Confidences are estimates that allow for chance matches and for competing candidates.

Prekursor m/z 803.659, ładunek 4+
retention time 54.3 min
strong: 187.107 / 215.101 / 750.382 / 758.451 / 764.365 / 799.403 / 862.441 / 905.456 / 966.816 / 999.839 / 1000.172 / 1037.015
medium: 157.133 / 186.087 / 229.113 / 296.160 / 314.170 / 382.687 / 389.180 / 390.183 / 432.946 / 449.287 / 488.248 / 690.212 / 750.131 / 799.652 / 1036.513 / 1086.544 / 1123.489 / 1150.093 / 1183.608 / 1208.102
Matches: {"DVVGQEGLDKVFQVLRAPHTEEPTNW(kyn)SR": "35%"}
Precursor neutral mass: 3210.607 Da
Peaks accounted for: 764.37 y6, 382.69 y6^2, 1123.49 y9, 1036.51 y17^2, 1150.09 y19^2, 966.82 y25^3, 999.84 y26^3, 750.13 y26^4, 215.10 b2, 314.17 b3, 296.16 b3-18, 187.11 a2, 799.40 precursor-17^4, 186.09 internal-GQ, 750.38 y26^4 13C, 799.65 precursor-17^4 13C, 1000.17 y26^3 13C, 1037.02 y17^2 13C

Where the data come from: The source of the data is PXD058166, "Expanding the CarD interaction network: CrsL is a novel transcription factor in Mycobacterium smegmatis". This one is from Mycolicibacterium smegmatis. The proteins were cleaved with trypsin. Mass spectrometer Orbitrap Fusion Lumos, fragmentation HCD.